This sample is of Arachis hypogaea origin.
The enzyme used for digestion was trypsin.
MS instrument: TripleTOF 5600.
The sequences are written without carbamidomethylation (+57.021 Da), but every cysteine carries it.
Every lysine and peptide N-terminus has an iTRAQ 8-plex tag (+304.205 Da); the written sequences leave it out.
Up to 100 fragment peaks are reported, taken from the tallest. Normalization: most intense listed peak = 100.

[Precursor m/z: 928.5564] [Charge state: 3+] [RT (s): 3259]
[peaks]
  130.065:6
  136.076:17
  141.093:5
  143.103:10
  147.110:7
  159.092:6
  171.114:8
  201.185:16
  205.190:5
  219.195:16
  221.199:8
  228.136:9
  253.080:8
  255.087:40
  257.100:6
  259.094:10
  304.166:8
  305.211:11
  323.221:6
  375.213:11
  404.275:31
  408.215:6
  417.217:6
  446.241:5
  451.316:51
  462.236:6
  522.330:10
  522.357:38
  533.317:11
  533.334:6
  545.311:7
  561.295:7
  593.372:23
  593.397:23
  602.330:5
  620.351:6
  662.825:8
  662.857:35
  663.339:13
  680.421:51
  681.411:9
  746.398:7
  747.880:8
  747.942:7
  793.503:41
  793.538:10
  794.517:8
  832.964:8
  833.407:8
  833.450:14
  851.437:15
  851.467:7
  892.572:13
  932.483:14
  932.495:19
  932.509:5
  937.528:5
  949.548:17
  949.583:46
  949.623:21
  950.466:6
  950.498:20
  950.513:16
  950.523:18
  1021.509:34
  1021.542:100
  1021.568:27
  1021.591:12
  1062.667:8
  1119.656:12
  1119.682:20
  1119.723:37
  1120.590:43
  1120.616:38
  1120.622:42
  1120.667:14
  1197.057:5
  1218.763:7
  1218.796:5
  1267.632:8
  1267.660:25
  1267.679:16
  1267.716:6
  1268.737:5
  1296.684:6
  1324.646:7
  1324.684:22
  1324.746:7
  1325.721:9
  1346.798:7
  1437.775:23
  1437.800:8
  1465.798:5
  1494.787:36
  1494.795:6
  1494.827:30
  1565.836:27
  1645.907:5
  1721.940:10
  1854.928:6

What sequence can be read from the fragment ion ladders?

The neutral mass of the precursor (m/z 928.5564, 3+) is 2782.647 Da.

From a start of water plus a proton (19.018), the y ions read from the C-terminal end:
y1 451.316: +432.298 = K(+304.21)
y2 522.357: +71.041 = A
y3 593.397: +71.040 = A
y4 680.421: +87.024 = S
y5 793.503: +113.082 = L/I
y6 892.572: +99.069 = V
y7 949.583: +57.011 = G
y8 1062.667: +113.084 = L/I
y ion 1218.763: +156.096 = a gap consistent with R, or G + V
Delta (MH+ - last y): 1564.89 = a stretch that the mass alone does not identify

With a proton (1.007) as the starting point, the b ladder from the N-terminus reads:
b1 404.275: +403.268 = V with the terminal +304.21
b2 533.317: +129.042 = E
b3 620.351: +87.034 = S
b ion 851.437: +231.086 = a gap consistent with A + C(+57.02)
b ion 950.513: +99.076 = V
b ion 1021.542: +71.029 = A
b ion 1120.616: +99.074 = V
b ion 1267.679: +147.063 = F
b ion 1324.684: +57.005 = G
b ion 1494.795: +170.111 = a gap consistent with A + V, or G + L/I
b ion 1565.836: +71.041 = A
b ion 1721.940: +156.104 = a gap consistent with R, or G + V

Putting the steps together: VES{231.086}VAVFG{170.111}A{156.104}LGVLSAAK. This is not a full sequence. L stands for leucine or isoleucine, which have the same mass.

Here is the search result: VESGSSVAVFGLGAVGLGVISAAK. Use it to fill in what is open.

GSS accounts for the 231.086 gap (calc. 231.086).
LG accounts for the 170.111 gap (calc. 170.106).
VG accounts for the 156.104 gap (calc. 156.090).
The whole peptide comes to 2782.605 Da, against 2782.647 measured.

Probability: 99%
Interpreted peaks:
304.17: internal VFG
305.21: whole tag
404.28: b1
451.32: y1
522.36: y2
533.32: b2
593.40: y3
620.35: b3
680.42: y4
746.40: b5-H2O
793.50: y5
851.44: b6
892.57: y6
932.50: b7-H2O
949.58: y7
950.51: b7
1021.54: b8
1062.67: y8
1119.72: y9
1120.62: b9
1218.76: y10
1267.68: b10
1324.68: b11
1346.80: y12
1437.80: b12
1494.80: b13
1565.84: b14
1721.94: b16